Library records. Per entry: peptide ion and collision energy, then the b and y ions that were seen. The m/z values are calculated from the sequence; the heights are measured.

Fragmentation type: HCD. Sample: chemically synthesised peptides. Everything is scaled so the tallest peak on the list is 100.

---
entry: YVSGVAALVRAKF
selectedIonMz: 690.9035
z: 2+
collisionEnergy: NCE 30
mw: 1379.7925
mz: [1118.67,875.55,263.14,559.84,804.51,294.18,166.09,407.19,1031.64,733.47,506.26,365.22,521.32,620.39,609.37,974.61,350.17,577.30,608.36]
height: [100,94,65,47,38,31,28,25,22,18,17,15,14,12,10,10,8,6,6]
assignment: ["y_11","y_8","b_2","y_11 2+","y_7","y_2","y_1","b_4","y_10","y_6","b_5","y_3","y_4","y_5","y_12 2+","y_9","b_3","b_6","b_12 2+"]

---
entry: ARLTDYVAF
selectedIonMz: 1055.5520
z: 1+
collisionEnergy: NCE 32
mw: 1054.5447
mz: [557.30,890.47,720.37,228.15,819.44,442.28,341.23,237.12]
height: [100,11,9,8,7,4,3,2]
assignment: ["b_5","b_8","b_6","b_2","b_7","b_4","b_3","y_2"]

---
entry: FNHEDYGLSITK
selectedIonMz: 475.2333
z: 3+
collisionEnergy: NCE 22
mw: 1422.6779
mz: [448.28,618.38,863.33,561.36,643.25,638.81,248.16,322.13,361.24,432.17,281.18,806.31,224.64,403.66,391.23,488.71,147.11,781.45,309.69,976.42,532.23,581.79,399.18,528.22,896.47,1063.45]
height: [100,64,41,30,27,19,18,15,15,13,12,11,10,10,8,8,7,6,5,5,4,4,3,3,1,1]
assignment: ["y_4","y_6","b_7","y_5","b_5","y_11 2+","y_2","b_5 2+","y_3","b_7 2+","y_5 2+","b_6","y_4 2+","b_6 2+","y_7 2+","b_8 2+","y_1","y_7","y_6 2+","b_8","b_9 2+","y_10 2+","b_3","b_4","y_8","b_9"]

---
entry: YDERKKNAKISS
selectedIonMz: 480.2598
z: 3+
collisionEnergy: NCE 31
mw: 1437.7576
mz: [638.35,623.85,580.84,567.31,193.08,410.72,667.36,279.10,106.05,619.34,516.32,692.34,374.22,505.30,467.74,503.26,434.26,346.67,564.24,747.44,820.43,306.17]
height: [100,69,56,48,40,37,28,26,19,17,16,15,10,10,7,6,5,4,3,3,3,2]
assignment: ["y_11 2+","b_10 2+","y_10 2+","b_9 2+","y_2","b_6 2+","b_11 2+","b_2","y_1","y_6","y_9 2+","b_5","y_7 2+","y_5","b_7 2+","b_8 2+","y_4","b_5 2+","b_4","y_7","b_6","y_3"]

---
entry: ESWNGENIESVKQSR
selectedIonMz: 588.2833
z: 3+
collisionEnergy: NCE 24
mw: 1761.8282
mz: [623.82,680.84,773.88,530.79,595.31,417.23,217.08,352.71,473.77,817.40,833.45,704.40,390.21,518.30,403.16,517.20]
height: [100,80,28,26,14,8,6,6,6,4,4,3,2,2,1,1]
assignment: ["y_11 2+","y_12 2+","y_13 2+","y_9 2+","y_10 2+","y_7 2+","b_2","y_6 2+","y_8 2+","y_14 2+","y_7","y_6","y_3","y_4","b_3","b_4"]

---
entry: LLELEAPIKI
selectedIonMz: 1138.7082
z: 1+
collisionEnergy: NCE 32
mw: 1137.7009
mz: [470.33,260.20,541.37,356.22,598.34,669.38,469.30,1025.62,227.18,670.41,766.43,783.50,912.54,1007.61,879.52]
height: [100,59,53,49,21,21,15,15,14,12,10,10,7,7,6]
assignment: ["y_4","y_2","y_5","b_3","b_5","b_6","b_4","y_9","b_2","y_6","b_7","y_7","y_8","b_9","b_8"]

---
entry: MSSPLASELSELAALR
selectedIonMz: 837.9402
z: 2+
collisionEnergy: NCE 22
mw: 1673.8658
mz: [685.39,728.90,1088.59,759.44,872.52,1159.63,1001.56,359.24,587.29,1369.77,430.28,175.12,672.40,803.36,916.44,288.20,516.25,543.36,674.32,1316.64]
height: [100,45,43,24,19,19,17,14,14,14,12,10,7,7,7,5,5,5,5,5]
assignment: ["y_13 2+","y_14 2+","y_10","y_7","y_8","y_11","y_9","y_3","b_6","y_13","y_4","y_1","y_6","b_8","b_9","y_2","b_5","y_5","b_7","b_13"]

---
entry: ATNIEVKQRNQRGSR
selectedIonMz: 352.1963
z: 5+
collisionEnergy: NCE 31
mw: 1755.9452
mz: [453.25,490.95,410.24,528.96,377.21,175.12,334.52,319.17,679.37,173.09,359.19,565.32,614.85,437.24,287.14,302.17,428.23,501.27]
height: [100,71,48,26,16,8,6,5,5,4,4,4,4,3,2,2,2,2]
assignment: ["y_11 3+","y_12 3+","y_10 3+","y_13 3+","y_9 3+","y_1","y_8 3+","y_3","y_11 2+","b_2","y_6 2+","y_9 2+","y_10 2+","y_7 2+","b_3","y_5 2+","b_11 3+","y_8 2+"]

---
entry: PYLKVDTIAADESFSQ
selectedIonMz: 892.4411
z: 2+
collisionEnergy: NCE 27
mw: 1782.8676
mz: [147.08,234.11,930.53,1001.57,594.32,1316.67,819.41,1403.71,1550.77,1072.60,1187.63,817.45,854.35,702.36,658.84,261.12,468.21,381.18,601.37,1637.81,712.28]
height: [100,77,61,41,40,36,32,31,30,28,26,25,25,23,22,21,18,16,14,14,11]
assignment: ["y_1","y_2","b_8","b_9","b_11 2+","b_12","b_15 2+","b_13","b_14","b_10","b_11","b_7","y_8","b_13 2+","b_12 2+","b_2","y_4","y_3","b_5","b_15","y_6"]

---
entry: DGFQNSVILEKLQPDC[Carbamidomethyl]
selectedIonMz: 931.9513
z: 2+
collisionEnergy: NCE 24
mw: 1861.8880
mz: [391.13,1472.77,1115.58,1002.49,760.37,889.41,519.19,179.05,294.08,748.33,861.41,649.26,1214.64,1344.72,320.12,448.18,562.23,974.49,1103.54,1301.68,1415.72,736.89,772.39]
height: [100,27,16,13,9,8,6,5,5,5,5,4,4,4,3,3,3,3,3,3,3,2,1]
assignment: ["y_3","b_13","y_9","y_8","y_6","y_7","y_4","y_1","y_2","b_7","b_8","b_6","y_10","b_12","b_3","b_4","b_5","b_9","b_10","y_11","y_12","b_13 2+","y_13 2+"]